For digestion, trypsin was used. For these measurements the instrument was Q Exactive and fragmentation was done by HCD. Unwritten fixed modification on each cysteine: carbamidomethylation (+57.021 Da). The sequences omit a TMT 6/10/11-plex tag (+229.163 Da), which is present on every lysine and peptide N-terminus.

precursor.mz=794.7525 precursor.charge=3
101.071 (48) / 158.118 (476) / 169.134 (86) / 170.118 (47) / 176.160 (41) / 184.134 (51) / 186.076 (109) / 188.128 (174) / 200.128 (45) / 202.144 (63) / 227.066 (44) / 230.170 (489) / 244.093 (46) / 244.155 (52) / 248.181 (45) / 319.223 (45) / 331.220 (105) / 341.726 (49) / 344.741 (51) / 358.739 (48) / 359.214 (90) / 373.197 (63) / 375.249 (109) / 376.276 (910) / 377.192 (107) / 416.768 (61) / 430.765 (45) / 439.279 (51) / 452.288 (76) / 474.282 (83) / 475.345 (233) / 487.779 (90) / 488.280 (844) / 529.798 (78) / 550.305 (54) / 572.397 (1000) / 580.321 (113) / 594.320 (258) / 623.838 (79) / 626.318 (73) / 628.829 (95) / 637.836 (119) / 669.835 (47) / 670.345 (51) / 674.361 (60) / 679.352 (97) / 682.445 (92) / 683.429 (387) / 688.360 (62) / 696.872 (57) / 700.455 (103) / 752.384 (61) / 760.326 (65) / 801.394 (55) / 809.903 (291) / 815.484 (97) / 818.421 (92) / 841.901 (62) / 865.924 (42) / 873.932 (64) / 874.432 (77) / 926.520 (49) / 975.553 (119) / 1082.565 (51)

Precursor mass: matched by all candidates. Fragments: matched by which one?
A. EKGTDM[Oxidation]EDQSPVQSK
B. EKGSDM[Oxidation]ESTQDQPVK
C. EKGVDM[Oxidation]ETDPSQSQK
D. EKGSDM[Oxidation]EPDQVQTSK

B; EKGSDM[Oxidation]ESTQDQPVK.

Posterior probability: 99%
Fragment annotation:
101.071 Imm-Q
230.170 whole tag
244.093 int QD
331.220 a1+
358.739 b2++
359.214 b1+
376.276 y1+
430.765 b4++
475.345 y2+
488.280 b5++
572.397 y3+
626.318 b7++
669.835 b8++
682.445 y4-H2O+
683.429 y4-NH3+
700.455 y4+
815.484 y5+
841.901 b11++
926.520 y6-NH3+
975.553 b5+